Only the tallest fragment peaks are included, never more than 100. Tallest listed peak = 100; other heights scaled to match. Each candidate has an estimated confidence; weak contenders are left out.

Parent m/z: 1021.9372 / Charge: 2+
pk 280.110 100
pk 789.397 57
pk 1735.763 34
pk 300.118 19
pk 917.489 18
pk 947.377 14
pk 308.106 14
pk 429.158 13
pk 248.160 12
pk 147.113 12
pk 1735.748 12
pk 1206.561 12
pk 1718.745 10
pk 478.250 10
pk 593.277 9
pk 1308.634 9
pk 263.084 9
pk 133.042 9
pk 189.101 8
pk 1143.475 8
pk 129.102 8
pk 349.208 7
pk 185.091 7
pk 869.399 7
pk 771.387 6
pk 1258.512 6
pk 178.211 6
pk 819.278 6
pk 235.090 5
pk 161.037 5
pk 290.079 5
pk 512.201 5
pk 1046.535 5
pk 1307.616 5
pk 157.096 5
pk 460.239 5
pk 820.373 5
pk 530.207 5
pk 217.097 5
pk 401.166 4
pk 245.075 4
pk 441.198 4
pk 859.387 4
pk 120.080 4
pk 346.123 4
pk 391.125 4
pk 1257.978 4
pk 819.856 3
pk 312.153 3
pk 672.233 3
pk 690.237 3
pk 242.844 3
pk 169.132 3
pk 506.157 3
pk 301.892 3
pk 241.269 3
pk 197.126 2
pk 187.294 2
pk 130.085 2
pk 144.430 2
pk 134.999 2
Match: C[Carbamidomethyl]FPSDETC[Carbamidomethyl]EKPVDETTK - 0.99
Elemental formula: C84H131N21O34S2; Intensity explained: 75%; Bonds covered: 12 of 16; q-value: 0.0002; Precursor neutral mass: 2041.860 Da; Residues whose order the peaks leave open: C1-F2, S4-E6, P11-V12
Annotation: imm. F = 120.080, y1-H2O+ = 129.102, y1-NH3+ = 130.085, a1+ = 133.042, y1+ = 147.113, internal PS-CO = 157.096, internal PS = 185.091, internal DE = 245.075, y2+ = 248.160, a2+ = 280.110, internal C[Carbamidomethyl]E = 290.079, internal PSD = 300.118, b2+ = 308.106, internal PVD = 312.153, internal DET = 346.123, y3+ = 349.208, internal ETC[Carbamidomethyl] = 391.125, internal PSDE = 429.158, internal PVDE = 441.198, y4-H2O+ = 460.239, y4+ = 478.250, internal DETC[Carbamidomethyl] = 506.157, internal PSDET = 530.207, y5+ = 593.277, internal PSDETC[Carbamidomethyl] = 690.237, y7-H2O+ = 771.387, y7+ = 789.397, y14++ = 819.856, y15-H2O++ = 859.387, y8+ = 917.489, y9+ = 1046.535, y10+ = 1206.561, y11+ = 1307.616, y15-NH3+ = 1718.745, y15+ = 1735.763

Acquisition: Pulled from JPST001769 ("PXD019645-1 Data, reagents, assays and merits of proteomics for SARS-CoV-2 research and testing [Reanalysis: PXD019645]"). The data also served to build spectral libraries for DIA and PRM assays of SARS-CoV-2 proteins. Proteins were proteolysed with trypsin. The mass spectrometer used for acquisition was Orbitrap Fusion Lumos.